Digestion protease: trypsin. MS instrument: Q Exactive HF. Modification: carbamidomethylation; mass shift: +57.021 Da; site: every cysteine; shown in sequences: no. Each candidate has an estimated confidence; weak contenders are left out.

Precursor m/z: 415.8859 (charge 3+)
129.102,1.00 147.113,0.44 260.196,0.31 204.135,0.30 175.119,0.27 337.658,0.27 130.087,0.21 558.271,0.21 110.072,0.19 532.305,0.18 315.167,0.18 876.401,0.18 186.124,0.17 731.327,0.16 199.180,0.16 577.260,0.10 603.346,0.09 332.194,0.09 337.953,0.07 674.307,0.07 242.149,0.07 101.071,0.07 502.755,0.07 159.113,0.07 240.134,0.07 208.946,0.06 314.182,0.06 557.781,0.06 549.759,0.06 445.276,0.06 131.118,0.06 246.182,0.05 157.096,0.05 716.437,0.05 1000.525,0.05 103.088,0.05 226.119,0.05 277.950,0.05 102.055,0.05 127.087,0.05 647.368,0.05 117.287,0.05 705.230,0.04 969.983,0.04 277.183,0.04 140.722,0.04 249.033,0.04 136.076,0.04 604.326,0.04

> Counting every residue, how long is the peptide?
Residue count: 11.

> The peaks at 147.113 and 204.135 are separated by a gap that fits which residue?
The gap amounts to 57.022; the matching residue is glycine (G) at residue mass 57.021.

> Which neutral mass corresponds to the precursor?
The neutral mass is 1244.636 Da, from (m/z − 1.00728) × 3.

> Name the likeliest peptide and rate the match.
LQKDNDSLQGK
Conf.: 0.99

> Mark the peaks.
101.071,imm(Q)
129.102,y1-H2O
130.087,y1-NH3
147.113,y1
186.124,y2-H2O
204.135,y2
242.149,b2
314.182,y3-H2O
315.167,y3-NH3
332.194,y3
445.276,y4
502.755,y9^2+
532.305,y5
557.781,y10-H2O^2+
558.271,y10-NH3^2+
876.401,y8

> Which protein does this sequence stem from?
Rab GTPase-binding effector protein 1 (RABEP1, Q15276), residues 645 to 655.

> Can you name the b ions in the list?
b2.